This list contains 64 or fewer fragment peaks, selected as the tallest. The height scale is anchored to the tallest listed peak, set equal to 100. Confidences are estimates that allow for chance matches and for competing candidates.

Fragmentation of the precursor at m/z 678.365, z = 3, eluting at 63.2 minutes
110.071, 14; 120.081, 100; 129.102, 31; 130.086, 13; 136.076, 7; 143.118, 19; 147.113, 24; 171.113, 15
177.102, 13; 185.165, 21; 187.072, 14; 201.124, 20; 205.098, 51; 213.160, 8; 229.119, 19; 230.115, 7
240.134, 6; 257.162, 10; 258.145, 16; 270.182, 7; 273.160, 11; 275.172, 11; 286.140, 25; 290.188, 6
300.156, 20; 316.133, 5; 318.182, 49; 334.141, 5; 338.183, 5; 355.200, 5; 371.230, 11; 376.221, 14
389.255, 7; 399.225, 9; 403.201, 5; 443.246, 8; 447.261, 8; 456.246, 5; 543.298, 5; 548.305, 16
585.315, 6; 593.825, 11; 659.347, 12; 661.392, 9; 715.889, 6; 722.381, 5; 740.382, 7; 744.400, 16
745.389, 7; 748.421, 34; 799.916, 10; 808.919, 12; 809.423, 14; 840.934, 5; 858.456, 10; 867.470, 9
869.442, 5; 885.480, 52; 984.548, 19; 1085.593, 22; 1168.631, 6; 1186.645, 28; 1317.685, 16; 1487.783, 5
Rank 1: FGIVEGLMTTVHSLTATQK [0.50]; else FGIVEGLMTTVHSITATQK [0.50]
Precursor neutral mass: 2032.073 Da
Ions assigned (top candidate): {"147.11": "y1 +K", "275.17": "y2 +Q", "376.22": "y3 +T", "447.26": "y4 +A", "548.31": "y5 +T", "661.39": "y6 +L", "748.42": "y7 +S", "885.48": "y8 +H", "443.25": "y8++", "984.55": "y9 +V", "1085.59": "y10 +T", "543.30": "y10++", "1186.65": "y11 +T", "593.83": "y11++", "1317.69": "y12 +M", "659.35": "y12++", "715.89": "y13++ +L", "1487.78": "y14 +G", "744.40": "y14++", "808.92": "y15++ +E", "858.46": "y16++ +V", "205.10": "b2 +FG", "318.18": "b3 +I", "129.10": "y1-H2O", "130.09": "y1-NH3", "257.16": "y2-H2O", "258.15": "y2-NH3", "867.47": "y8-H2O", "1168.63": "y11-H2O", "585.32": "y11-NH3++", "799.92": "y15-H2O++", "177.10": "a2", "290.19": "a3", "143.12": "internal GI-CO", "171.11": "internal GI", "185.17": "internal IV-CO", "187.07": "internal EG", "201.12": "internal TV", "213.16": "internal IV", "229.12": "internal VE", "230.12": "internal TQ", "270.18": "internal GIV", "286.14": "internal VEG", "300.16": "internal EGL", "316.13": "internal MTT-H2O", "334.14": "internal MTT", "338.18": "internal TVH", "399.23": "internal GIVE", "403.20": "internal GLMT", "110.07": "immonium H", "120.08": "immonium F", "809.42": "y15++ isotope"}

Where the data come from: Digestion protease: trypsin. The spectra were recorded with HCD fragmentation.